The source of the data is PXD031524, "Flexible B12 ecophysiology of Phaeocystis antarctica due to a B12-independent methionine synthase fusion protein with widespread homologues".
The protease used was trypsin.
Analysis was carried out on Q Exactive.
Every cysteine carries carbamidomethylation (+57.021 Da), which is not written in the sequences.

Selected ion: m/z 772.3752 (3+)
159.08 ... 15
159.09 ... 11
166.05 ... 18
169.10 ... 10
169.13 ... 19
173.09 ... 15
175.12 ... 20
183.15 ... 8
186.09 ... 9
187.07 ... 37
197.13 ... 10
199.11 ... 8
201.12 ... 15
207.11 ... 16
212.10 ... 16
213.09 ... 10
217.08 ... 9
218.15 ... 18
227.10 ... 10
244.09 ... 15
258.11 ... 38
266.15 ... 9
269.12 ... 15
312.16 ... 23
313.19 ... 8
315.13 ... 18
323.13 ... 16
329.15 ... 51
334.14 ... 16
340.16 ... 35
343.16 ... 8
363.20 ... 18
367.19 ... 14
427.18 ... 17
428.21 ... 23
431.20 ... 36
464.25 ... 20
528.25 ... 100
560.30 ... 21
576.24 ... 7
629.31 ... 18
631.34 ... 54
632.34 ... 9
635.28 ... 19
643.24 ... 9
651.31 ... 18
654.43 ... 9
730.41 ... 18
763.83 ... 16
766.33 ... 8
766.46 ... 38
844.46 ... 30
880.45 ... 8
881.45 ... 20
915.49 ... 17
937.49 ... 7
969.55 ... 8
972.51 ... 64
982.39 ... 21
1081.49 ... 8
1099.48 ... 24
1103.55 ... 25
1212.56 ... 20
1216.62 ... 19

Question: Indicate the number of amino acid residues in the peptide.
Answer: Its length is 23 residues.

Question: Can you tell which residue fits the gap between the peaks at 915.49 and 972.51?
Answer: Observed 57.02, residue mass 57.02, matched to glycine (G).

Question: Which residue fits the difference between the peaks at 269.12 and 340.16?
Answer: The gap amounts to 71.04; the matching residue is alanine (A) at residue mass 71.04.

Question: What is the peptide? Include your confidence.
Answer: GPNAPDVDM[Oxidation]SVLMGANVANEVAK (confident)

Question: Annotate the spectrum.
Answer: [(201.12, "y2-NH3"), (218.15, "y2"), (269.12, "b3"), (312.16, "a4"), (315.13, "int(ANE)"), (323.13, "b4-NH3"), (334.14, "int(M[Oxidation]SV)"), (340.16, "b4"), (343.16, "int(NEV)"), (427.18, "int(PDVD)"), (560.30, "y5"), (631.34, "y6"), (651.31, "b7"), (730.41, "y7"), (766.33, "b8"), (844.46, "y8"), (915.49, "y9"), (972.51, "y10"), (982.39, "b10-H2O"), (1099.48, "b11"), (1103.55, "y11"), (1212.56, "b12"), (1216.62, "y12")]

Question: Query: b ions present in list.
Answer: b3, b4, b7, b8, b11 and b12.